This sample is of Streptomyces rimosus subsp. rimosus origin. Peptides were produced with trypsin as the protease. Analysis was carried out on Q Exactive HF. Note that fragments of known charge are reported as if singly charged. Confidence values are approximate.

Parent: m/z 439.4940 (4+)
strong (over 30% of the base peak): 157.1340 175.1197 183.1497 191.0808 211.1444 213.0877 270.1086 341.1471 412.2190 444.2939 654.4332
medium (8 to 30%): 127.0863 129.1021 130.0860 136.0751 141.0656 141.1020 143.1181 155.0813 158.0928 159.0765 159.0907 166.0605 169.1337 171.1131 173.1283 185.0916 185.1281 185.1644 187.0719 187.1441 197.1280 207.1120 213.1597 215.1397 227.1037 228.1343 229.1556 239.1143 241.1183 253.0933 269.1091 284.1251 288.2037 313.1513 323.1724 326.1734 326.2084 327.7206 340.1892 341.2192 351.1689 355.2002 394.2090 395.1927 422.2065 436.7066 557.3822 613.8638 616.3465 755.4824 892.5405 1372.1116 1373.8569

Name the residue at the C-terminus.
R = arginine.

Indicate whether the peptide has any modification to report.
Nope.

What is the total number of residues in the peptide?
16 amino acid residues.

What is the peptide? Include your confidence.
LADPDTLHHTPIGVLR (99%)

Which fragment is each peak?
157.13: a2; 158.09: y1-NH3; 175.12: y1; 185.13: b2; 284.13: internal-ADP; 288.20: y2; 327.72: y6^2+; 444.29: y4; 557.38: y5; 613.86: y11-NH3^2+; 654.43: y6; 755.48: y7; 892.54: y8

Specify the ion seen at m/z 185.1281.
m/z 185.1281 is assigned as b2, that is, the first 2 residues (LA), charge 1+.

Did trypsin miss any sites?
No, none.